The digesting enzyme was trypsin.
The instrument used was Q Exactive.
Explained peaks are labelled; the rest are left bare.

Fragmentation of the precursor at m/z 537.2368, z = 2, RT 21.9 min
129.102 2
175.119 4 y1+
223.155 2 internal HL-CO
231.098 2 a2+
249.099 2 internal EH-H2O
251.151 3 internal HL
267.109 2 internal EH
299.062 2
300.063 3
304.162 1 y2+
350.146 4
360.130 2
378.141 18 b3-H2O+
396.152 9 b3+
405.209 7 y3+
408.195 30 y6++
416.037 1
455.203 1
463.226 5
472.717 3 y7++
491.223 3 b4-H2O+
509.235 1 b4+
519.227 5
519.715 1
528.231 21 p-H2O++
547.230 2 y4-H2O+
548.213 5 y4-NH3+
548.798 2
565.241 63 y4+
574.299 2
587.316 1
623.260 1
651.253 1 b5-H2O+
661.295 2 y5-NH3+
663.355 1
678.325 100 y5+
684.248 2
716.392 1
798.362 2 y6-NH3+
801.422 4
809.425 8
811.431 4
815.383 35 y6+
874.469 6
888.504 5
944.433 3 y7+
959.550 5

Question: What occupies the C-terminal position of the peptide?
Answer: R, that is, arginine.

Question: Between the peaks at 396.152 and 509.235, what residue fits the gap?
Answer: Subtraction gives 113.083, which matches the residue mass of leucine or isoleucine (L/I) (113.084).

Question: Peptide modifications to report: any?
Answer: Yes, the peptide carries carbamidomethylation on C5 and deamidation on Q7.

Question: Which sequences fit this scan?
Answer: EEHLC[+57.0215]TQ[+0.9840]R 99%

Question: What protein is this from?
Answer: Isoform 2 of Tropomyosin alpha-3 chain (TPM3, P06753-2), residues 229 to 236.

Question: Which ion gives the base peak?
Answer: The ion y5+ gives the peak at m/z 678.325; it corresponds to the last 5 residues (LCTQR), charge 1+.